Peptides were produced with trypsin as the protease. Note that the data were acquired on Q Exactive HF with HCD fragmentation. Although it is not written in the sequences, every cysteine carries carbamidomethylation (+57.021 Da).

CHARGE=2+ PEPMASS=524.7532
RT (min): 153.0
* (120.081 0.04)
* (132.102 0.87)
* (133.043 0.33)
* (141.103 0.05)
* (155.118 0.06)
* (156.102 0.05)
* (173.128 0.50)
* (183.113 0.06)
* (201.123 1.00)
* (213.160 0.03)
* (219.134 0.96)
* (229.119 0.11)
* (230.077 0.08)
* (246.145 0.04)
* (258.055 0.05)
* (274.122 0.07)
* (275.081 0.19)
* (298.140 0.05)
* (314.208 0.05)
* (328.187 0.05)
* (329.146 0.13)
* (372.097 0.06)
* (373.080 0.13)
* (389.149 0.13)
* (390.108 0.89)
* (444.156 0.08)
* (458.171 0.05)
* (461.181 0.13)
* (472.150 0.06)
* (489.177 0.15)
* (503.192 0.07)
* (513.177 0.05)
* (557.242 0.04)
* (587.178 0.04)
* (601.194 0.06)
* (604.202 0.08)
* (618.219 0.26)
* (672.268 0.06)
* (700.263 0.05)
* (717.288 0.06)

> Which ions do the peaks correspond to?
| m/z | ion |
|---|---|
| 132.102 | y1 |
| 219.134 | y2 |
| 229.119 | b2 |
| 389.149 | b3 |
| 503.192 | b4 |
| 618.219 | b5 |
| 717.288 | b6 |
| 314.208 | y3-H2O |
| 601.194 | b5-NH3 |
| 700.263 | b6-NH3 |
| 201.123 | a2 |
| 213.160 | int VL |
| 230.077 | int ND |
| 274.122 | int IC |
| 275.081 | int CN |
| 328.187 | int DVL |
| 329.146 | int NDV |
| 390.108 | int CND |
| 489.177 | int CNDV |
| 133.043 | C(cam) immonium |

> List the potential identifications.
* DICNDVLSL (almost certain)

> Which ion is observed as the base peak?
The annotation at m/z 201.123 is a2, which stands for the first 2 residues (DI), charge 1+, minus CO.

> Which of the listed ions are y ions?
y1 and y2.